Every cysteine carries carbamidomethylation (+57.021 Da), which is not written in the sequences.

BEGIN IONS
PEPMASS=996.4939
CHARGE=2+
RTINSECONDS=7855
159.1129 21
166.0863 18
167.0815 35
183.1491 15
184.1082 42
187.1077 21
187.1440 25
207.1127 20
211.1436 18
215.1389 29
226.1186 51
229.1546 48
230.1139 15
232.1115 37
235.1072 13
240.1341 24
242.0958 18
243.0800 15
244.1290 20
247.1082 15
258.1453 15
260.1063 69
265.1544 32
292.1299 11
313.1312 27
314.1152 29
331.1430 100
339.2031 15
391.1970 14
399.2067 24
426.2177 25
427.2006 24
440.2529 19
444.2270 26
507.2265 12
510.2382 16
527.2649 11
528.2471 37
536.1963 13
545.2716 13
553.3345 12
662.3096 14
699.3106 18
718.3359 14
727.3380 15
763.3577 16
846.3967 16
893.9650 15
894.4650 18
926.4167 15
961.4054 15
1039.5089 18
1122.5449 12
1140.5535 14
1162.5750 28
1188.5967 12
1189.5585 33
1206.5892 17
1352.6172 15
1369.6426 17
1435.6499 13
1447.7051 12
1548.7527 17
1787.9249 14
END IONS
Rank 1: QMALTGDFDKVYTIGSVF (confidence 0.90)
Chemical formula: C91H138N20O28S
Monoisotopic mass: 1990.9710 Da
Mass error: +1.1 ppm
Cleavages seen: 8 of 17
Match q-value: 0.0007
Species: Nematostella vectensis
Precursor neutral mass: 1990.973 Da
Peptide ends: one end was not made by the enzyme
Explained peaks:
159.11,SV-CO internal
166.09,y1
187.11,SV internal
187.14,LT-CO internal
215.14,LT internal
232.11,a2
240.13,IGS-H2O internal
242.10,b2-H2O
243.08,b2-NH3
244.13,DK internal
258.15,IGS internal
260.11,b2
265.15,y2
313.13,b3-H2O
314.12,b3-NH3
331.14,b3
391.20,y4-H2O
426.22,b4-H2O
427.20,b4-NH3
444.23,b4
527.26,b5-H2O
528.25,b5-NH3
545.27,b5
699.31,b7-H2O
727.34,b13-NH3++
961.41,b9-H2O
1189.56,b11-NH3
1206.59,b11
1352.62,b12-NH3
1369.64,b12
1447.71,y13
1548.75,y14

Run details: Sample from Nematostella vectensis. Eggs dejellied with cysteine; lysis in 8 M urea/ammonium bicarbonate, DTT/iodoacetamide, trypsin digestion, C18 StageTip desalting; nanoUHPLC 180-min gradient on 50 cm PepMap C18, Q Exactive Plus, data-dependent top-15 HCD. enzyme=trypsin. MS2 fragmentation method: HCD.